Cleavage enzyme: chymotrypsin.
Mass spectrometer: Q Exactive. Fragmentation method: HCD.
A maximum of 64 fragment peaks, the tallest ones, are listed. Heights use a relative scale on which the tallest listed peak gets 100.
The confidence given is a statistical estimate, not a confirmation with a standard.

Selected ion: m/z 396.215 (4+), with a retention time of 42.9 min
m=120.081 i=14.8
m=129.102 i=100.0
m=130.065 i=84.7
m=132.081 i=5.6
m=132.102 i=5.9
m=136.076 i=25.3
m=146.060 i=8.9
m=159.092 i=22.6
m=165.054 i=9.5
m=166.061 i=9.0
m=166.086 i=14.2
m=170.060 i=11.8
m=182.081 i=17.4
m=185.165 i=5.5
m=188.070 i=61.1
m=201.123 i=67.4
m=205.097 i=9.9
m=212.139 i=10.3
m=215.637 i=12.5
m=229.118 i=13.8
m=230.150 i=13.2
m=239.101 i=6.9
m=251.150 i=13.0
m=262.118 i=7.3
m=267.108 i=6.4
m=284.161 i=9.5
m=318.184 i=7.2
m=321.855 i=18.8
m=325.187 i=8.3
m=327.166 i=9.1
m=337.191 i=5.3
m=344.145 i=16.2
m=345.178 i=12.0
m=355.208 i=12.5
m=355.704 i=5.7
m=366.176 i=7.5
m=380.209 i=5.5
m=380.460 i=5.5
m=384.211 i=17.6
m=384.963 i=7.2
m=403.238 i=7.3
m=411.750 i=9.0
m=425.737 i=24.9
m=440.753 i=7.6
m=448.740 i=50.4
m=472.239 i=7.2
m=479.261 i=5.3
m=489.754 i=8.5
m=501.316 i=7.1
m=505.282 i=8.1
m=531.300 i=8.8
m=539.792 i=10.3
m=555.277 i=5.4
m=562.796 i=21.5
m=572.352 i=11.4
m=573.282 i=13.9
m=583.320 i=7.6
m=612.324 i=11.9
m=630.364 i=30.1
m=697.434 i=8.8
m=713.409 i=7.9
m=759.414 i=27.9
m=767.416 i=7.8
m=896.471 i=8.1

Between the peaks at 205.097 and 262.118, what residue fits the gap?
The match is glycine (G): gap 57.021, residue mass 57.021.

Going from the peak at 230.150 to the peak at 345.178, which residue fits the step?
The residue matching the gap of 115.028 is aspartate (D), residue mass 115.027.

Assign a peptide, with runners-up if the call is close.
TKDIDIHEVRIGW
Confidence: confident

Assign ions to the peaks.
159.092 [immonium W] | 205.097 [y1] | 212.139 [b2-H2O] | 230.150 [b2] | 262.118 [y2] | 327.166 [b3-H2O] | 337.191 [y8^3+] | 344.145 [int DID] | 345.178 [b3] | 366.176 [int DIH] | 380.209 [y6^2+] | 448.740 [y7^2+] | 472.239 [int KDID] | 479.261 [int IDIH] | 505.282 [y8^2+] | 531.300 [y4] | 555.277 [b5-H2O] | 562.796 [y9^2+] | 573.282 [b5] | 759.414 [y6] | 896.471 [y7]

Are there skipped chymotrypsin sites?
No missed cleavages.

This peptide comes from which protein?
Heterogeneous nuclear ribonucleoprotein U (HNRNPU, Q00839), residues 351 to 363.